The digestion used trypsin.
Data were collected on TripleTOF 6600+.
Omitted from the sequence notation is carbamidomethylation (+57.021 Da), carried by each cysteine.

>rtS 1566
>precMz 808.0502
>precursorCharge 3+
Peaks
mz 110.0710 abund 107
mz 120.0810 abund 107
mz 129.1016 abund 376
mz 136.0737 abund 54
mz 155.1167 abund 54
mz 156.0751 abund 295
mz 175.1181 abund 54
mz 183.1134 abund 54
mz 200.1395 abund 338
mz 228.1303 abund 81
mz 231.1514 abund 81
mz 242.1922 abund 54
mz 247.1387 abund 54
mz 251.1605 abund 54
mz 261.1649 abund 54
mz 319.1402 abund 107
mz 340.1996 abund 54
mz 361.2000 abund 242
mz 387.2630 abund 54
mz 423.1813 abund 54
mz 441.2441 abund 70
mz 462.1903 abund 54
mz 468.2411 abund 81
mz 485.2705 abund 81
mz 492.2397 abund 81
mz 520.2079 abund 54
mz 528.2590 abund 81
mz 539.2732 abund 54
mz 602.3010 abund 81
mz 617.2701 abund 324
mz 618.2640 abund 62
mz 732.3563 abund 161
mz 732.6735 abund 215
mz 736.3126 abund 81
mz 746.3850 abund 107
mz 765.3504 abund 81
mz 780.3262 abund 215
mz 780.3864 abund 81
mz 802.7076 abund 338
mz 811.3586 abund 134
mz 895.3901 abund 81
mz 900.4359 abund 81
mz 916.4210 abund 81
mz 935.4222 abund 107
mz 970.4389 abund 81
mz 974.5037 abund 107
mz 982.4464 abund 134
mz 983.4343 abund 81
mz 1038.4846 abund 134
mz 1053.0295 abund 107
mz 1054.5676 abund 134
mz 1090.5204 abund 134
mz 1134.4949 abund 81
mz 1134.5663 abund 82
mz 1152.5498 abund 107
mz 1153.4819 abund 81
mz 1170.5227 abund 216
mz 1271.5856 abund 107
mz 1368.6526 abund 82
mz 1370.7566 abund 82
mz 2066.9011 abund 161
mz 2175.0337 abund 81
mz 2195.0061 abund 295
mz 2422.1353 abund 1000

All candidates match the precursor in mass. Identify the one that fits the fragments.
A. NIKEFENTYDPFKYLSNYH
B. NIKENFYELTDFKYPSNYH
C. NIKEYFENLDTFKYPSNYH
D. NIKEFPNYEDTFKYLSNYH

NIKENFYELTDFKYPSNYH, choice B.

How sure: 99%
What each peak is: imm(H) (110.0710), imm(F) (120.0810), imm(Y) (136.0737), y1 (156.0751), a2 (200.1395), b2 (228.1303), y2 (319.1402), b4-NH3 (468.2411), b4 (485.2705), y4 (520.2079), y8(2+) (528.2590), y5 (617.2701), b6 (746.3850), y6 (780.3262), b8 (1038.4846), b9-NH3 (1134.5663), y9-NH3 (1153.4819), y9 (1170.5227), y10 (1271.5856), y16 (2066.9011), y17 (2195.0061), prec (2422.1353)